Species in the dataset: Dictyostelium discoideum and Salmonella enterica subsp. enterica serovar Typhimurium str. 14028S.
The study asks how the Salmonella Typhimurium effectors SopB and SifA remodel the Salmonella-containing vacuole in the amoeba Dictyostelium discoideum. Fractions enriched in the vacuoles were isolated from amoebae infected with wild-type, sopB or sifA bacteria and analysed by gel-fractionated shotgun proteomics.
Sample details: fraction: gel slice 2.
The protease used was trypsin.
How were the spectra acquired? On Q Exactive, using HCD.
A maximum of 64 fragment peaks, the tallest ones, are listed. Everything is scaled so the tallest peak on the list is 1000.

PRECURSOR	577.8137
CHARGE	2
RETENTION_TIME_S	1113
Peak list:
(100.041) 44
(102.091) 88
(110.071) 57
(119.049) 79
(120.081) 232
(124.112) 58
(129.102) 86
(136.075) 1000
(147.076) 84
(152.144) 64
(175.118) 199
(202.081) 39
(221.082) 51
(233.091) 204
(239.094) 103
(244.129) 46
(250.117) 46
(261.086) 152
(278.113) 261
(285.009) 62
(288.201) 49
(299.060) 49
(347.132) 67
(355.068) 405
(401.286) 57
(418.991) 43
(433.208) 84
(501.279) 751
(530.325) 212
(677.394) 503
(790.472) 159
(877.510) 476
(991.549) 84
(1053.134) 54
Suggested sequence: YNSLFELIR
Reliability: 0.99
Could also be: nothing close
Mods: none; Molecular formula: C54H83N13O15; Calculated monoisotopic mass: 1153.6132 Da; Matched intensity: 59%; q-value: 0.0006; Organism: Dictyostelium discoideum; Observed mass: 1153.613 Da; Residues the ladder does not order: none
Assigned peaks:
ion	m/z
immonium Y	136.075
y5+	677.394
y7+	877.510
b2+	278.113
immonium F	120.081
y4+	530.325
y1+	175.118
y6+	790.472
b2-NH3+	261.086
y8+	991.549
b3-H2O+	347.132
y3+	401.286
y2+	288.201
a2+	250.117
int NS	202.081